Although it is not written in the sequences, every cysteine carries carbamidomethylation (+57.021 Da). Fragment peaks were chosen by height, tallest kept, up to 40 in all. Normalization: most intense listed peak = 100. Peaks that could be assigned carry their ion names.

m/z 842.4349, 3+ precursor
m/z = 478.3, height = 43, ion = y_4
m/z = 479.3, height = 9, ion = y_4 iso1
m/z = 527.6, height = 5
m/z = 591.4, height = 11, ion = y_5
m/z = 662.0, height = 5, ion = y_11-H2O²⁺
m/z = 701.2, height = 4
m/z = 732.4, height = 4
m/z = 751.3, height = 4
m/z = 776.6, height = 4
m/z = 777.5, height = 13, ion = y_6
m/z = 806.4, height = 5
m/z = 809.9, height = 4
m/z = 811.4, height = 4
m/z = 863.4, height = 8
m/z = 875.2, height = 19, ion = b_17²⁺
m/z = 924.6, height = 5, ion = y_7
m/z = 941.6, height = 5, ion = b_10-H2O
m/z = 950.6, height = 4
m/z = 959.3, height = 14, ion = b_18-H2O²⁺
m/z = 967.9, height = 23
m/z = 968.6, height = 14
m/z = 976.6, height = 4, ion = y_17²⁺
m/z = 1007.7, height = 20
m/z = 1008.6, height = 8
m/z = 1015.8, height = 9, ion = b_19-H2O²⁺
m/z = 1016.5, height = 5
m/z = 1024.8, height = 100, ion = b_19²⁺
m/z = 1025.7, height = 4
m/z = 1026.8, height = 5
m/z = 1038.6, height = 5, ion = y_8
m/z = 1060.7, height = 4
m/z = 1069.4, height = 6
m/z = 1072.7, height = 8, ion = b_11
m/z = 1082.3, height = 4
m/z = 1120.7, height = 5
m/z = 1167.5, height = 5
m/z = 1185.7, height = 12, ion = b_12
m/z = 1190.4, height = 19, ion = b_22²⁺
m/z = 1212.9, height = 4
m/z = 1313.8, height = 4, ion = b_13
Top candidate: MVSAQGGNLTLIQSSNFWIPAYK - firm, 99%
Calculated mass: 2524.2784 Da | Matched intensity: 65% | Bond coverage: 10 of 22 | Protein match: Pyrimidine-nucleoside phosphorylase (deoA, Q601A4) | Residues: 310-332 | Organism: Mesomycoplasma hyopneumoniae | Order taken from the database: M1-G6, G7-L11, P20-Y22

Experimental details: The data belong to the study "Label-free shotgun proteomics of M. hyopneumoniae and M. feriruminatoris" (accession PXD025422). Species in the dataset: Mesomycoplasma hyopneumoniae 232 and Mycoplasma feriruminatoris. Sample details: strain: 232; material: cells; medium: Hayflick medium without glucose with 0.5% sodium pyruvate; time: 48 h growth. Peptides were generated by digestion with trypsin. Instrument: LTQ Orbitrap Velos, CID. Expect fragment mass errors of up to 0.5 m/z.